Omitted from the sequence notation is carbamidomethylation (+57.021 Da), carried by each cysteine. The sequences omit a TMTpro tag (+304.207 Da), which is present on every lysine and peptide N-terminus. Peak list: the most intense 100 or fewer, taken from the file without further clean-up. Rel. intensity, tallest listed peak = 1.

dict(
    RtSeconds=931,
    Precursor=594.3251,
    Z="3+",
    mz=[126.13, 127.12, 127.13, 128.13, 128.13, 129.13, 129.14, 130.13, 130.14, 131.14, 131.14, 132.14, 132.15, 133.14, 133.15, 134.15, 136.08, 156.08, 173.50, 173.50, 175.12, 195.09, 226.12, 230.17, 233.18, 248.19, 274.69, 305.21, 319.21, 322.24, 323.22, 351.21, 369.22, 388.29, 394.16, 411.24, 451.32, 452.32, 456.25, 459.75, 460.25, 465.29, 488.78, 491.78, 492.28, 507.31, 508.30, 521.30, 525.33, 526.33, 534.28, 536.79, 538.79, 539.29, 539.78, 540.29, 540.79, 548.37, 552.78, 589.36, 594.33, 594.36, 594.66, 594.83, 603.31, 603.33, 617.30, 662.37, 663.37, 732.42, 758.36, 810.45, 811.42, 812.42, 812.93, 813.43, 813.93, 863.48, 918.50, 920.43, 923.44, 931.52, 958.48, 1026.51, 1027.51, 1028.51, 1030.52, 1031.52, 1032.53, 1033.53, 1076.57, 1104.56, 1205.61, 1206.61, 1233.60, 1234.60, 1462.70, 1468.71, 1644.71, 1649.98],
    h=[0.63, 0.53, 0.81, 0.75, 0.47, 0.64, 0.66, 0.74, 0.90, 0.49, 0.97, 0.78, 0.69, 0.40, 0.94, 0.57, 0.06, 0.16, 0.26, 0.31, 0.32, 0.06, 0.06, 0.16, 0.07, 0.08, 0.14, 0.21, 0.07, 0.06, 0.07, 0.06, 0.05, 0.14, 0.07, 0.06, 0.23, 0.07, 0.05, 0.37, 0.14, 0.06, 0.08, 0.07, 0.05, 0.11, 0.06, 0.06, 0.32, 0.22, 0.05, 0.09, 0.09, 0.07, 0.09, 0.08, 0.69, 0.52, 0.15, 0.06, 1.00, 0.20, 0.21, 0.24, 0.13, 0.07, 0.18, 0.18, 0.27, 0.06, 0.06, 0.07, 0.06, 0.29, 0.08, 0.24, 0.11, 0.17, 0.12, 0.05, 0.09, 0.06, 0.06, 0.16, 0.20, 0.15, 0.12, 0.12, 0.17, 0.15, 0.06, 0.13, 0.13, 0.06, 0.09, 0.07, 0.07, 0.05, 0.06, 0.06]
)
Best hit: RAAAEDGEEPK, probability 0.80
Peak labels: 594.33 parent+++, 131.14 reporter, 133.15 reporter, 130.14 reporter, 127.13 reporter, 132.14 reporter, 128.13 reporter, 130.13 reporter, 132.15 reporter, 129.14 reporter, 129.13 reporter, 126.13 reporter, 134.15 reporter, 127.12 reporter, 548.37 y2, 131.14 reporter, 128.13 reporter, 133.14 reporter, 459.75 b6++, 451.32 y1, 594.66 parent+++ isotope, 305.21 cleaved tag, 617.30 b9++, 863.48 y5, 552.78 b8++, 274.69 y2++, 460.25 b6++ isotope, 1104.56 b8, 1205.61 a9, 918.50 b6, 1233.60 b9, 1234.60 b9 isotope, 452.32 y1 isotope, 1206.61 a9 isotope, 1076.57 a8, 958.48 b7-NH3

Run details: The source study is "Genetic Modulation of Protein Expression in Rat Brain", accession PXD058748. The sample comes from Rattus norvegicus. Sample details: material: whole brain. Cleavage enzyme: trypsin. Instrument = Orbitrap Fusion; fragmentation = HCD.